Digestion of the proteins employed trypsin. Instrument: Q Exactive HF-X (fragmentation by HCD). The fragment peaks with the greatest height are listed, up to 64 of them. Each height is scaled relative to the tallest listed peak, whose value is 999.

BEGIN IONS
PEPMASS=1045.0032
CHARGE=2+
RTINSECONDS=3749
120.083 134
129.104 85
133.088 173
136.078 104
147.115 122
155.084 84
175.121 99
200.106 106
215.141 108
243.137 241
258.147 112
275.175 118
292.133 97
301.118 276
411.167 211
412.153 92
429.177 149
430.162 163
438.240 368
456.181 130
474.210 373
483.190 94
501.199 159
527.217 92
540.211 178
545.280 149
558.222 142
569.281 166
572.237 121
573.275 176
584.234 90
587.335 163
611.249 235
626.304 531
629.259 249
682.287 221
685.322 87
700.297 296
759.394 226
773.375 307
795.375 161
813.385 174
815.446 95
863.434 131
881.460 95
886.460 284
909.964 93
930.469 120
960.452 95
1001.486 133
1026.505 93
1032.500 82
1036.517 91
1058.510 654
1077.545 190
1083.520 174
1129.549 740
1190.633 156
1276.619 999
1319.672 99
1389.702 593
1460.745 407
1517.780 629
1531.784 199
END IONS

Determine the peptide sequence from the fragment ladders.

Since the precursor at m/z 1045.0032 has charge 2+, its neutral mass is 2087.992 Da.

The y ions, taken from the C-terminus, build up from water plus a proton (19.018):
y1 147.115: +128.097 = K
y2 275.175: +128.060 = Q
y3 438.240: +163.065 = Y
y4 569.281: +131.041 = M
y5 626.304: +57.023 = G
y6 773.375: +147.071 = F
y7 886.460: +113.085 = L/I
y8 1001.486: +115.026 = D
y9 1058.510: +57.024 = G
y10 1129.549: +71.039 = A
y11 1276.619: +147.070 = F
y12 1389.702: +113.083 = L/I
y13 1460.745: +71.043 = A
y14 1531.784: +71.039 = A
End of the y ladder to MH+: 557.22 = an unassigned stretch

The b ions, taken from the N-terminus, build up from a proton (1.007):
b 200.106: +199.099 = a gap that could be A + Q
b 429.177: +229.071 = a gap that could be D + N
b 558.222: +129.045 = E
b 629.259: +71.037 = A
b 700.297: +71.038 = A
b 813.385: +113.088 = L/I
b 960.452: +147.067 = F

Sequence with mass gaps: [199.099 Da][229.071 Da]EAALFAGDLFGMYQK. Any L could be I.

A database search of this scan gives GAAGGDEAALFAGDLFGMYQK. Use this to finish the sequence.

Gap 199.099 -> GAA (199.096)
Gap 229.071 -> GGD (229.070)
Calculated mass 2087.962 Da; observed 2087.992 Da.

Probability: 0.99
Fragment ions: 1276.619 y11; 1129.549 y10; 1058.510 y9; 1389.702 y12; 626.304 y5; 1460.745 y13; 438.240 y3; 773.375 y6; 700.297 b9; 886.460 y7; 301.118 internal AGGD; 629.259 b8; 611.249 b8-H2O; 682.287 b9-H2O; 411.167 b6-H2O; 1531.784 y14; 540.211 b7-H2O; 813.385 b10; 569.281 y4; 795.375 b10-H2O; 429.177 b6; 558.222 b7; 120.083 immonium F; 1001.486 y8; 147.115 y1; 275.175 y2; 258.147 y2-NH3; 200.106 b3; 136.078 immonium Y; 292.133 internal YQ; 960.452 b11; 129.104 y1-H2O
Probable co-eluting peptide: VGDGPFPTELFDEVGNQIR, 2+, precursor 1045.53. Ions: 175.121 y1; 573.275 b6; 587.335 y5; 815.446 y7; 930.469 y8; 1077.545 y9; 1190.633 y10; 1319.672 y11; 1517.780 y13